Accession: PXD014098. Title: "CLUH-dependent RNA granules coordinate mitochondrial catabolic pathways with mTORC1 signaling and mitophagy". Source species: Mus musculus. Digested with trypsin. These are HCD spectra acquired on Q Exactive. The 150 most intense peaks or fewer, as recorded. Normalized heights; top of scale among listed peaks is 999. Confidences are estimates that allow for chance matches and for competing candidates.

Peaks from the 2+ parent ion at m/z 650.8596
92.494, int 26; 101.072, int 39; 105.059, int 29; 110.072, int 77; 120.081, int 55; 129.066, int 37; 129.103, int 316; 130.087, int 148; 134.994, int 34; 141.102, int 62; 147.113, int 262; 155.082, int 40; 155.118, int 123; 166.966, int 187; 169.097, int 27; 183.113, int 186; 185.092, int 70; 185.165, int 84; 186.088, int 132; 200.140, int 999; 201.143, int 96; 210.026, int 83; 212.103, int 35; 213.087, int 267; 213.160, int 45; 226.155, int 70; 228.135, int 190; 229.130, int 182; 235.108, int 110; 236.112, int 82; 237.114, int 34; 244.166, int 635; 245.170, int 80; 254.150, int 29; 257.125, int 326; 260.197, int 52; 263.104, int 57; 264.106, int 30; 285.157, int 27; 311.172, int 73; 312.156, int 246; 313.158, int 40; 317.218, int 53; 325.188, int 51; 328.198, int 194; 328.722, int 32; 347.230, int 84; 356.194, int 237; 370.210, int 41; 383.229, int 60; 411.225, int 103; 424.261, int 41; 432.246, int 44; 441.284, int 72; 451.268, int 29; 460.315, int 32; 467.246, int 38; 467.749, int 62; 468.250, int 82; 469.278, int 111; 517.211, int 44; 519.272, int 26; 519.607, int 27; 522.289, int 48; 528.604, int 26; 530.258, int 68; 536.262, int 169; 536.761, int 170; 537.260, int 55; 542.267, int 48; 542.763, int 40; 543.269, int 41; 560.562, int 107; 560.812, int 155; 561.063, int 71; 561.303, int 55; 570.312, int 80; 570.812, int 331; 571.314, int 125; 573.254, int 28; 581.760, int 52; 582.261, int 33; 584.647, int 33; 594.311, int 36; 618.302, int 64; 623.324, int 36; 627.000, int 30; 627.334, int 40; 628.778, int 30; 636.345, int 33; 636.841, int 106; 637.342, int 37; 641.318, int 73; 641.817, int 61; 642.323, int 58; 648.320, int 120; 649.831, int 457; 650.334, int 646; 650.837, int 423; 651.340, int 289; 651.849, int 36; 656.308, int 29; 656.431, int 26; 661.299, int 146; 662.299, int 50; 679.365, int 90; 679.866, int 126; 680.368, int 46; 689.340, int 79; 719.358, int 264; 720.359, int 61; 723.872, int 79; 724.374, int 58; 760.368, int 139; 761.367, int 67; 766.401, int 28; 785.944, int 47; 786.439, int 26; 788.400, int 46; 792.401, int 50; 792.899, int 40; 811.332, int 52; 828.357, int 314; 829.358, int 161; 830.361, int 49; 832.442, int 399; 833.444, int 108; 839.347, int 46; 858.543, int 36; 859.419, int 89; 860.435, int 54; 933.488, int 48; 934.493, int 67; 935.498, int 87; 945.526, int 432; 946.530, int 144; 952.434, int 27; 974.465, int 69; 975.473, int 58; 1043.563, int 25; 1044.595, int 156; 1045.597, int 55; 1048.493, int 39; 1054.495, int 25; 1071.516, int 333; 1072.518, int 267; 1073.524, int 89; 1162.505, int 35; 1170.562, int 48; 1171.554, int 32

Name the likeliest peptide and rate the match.
GAGAVIIASEDAVK
Certainty: almost certain

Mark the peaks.
101.072 a2, 129.066 b2, 129.103 y1-H2O, 130.087 y1-NH3, 147.113 y1, 186.088 b3, 228.135 internal GAV, 229.130 a4, 257.125 b4, 317.218 y3, 328.198 a5, 356.194 b5, 432.246 y4, 441.284 a6, 451.268 b6-H2O, 469.278 b6, 648.320 y6, 719.358 y7, 720.359 y7 13C, 832.442 y8, 833.444 y8 13C, 945.526 y9, 946.530 y9 13C, 1044.595 y10, 1045.597 y10 13C